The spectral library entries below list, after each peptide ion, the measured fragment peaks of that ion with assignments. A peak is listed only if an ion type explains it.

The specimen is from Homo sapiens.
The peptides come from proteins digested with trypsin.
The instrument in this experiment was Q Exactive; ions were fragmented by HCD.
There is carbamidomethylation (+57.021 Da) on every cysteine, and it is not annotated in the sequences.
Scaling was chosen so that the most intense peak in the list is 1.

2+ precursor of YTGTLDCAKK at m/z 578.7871
[129.102]=0.67 y1-H2O / [130.086]=0.14 y1-NH3 / [136.076]=0.90 imm Y / [147.113]=0.25 y1 / [237.123]=0.53 a2 /
[265.118]=0.20 b2 / [275.208]=0.08 y2 / [304.129]=0.06 b3-H2O / [446.730]=0.10 y8^2 / [488.251]=0.09 y9-H2O^2 /
[497.255]=0.16 y9^2 / [506.275]=0.13 y4 / [569.776]=0.16 precursor-H2O^2 / [621.301]=0.22 y5 / [734.386]=0.21 y6 /
[835.432]=0.12 y7 / [874.439]=0.11 y8-H2O / [892.454]=1.00 y8 / [993.502]=0.36 y9
Match confidence: 0.99

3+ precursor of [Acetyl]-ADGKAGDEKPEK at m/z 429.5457
[102.055]=0.04 imm E / [114.055]=0.29 b1 / [129.102]=1.00 y1-H2O / [130.086]=0.13 y1-NH3 / [147.113]=0.20 y1 /
[186.123]=0.13 internal GK / [187.108]=0.06 y3^2 / [199.108]=0.06 internal PE-CO / [201.087]=0.03 a2 / [227.102]=0.11 internal PE /
[229.082]=0.05 b2 / [244.093]=0.03 internal AGD / [258.145]=0.06 y2-H2O / [276.155]=0.06 y2 / [301.150]=0.05 internal DGK /
[306.671]=0.20 y5-H2O^2 / [315.676]=0.04 y5^2 / [355.197]=0.06 y3-H2O / [372.187]=0.11 internal DGKA / [373.135]=0.06 internal AGDE /
[373.208]=0.41 y3 / [437.218]=0.05 y8^2 / [467.225]=0.03 b5-H2O / [484.240]=0.03 internal EKPE / [485.235]=0.04 b5 /
[501.266]=0.05 y9^2 / [501.303]=0.06 y4 / [529.776]=0.17 y10^2 / [578.284]=0.05 y11-H2O^2 / [587.289]=0.27 y11^2 /
[630.345]=0.07 y5 / [657.282]=0.09 b7 / [802.391]=0.19 y7 / [855.418]=0.04 y8-H2O / [873.429]=0.30 y8
Match confidence: 0.99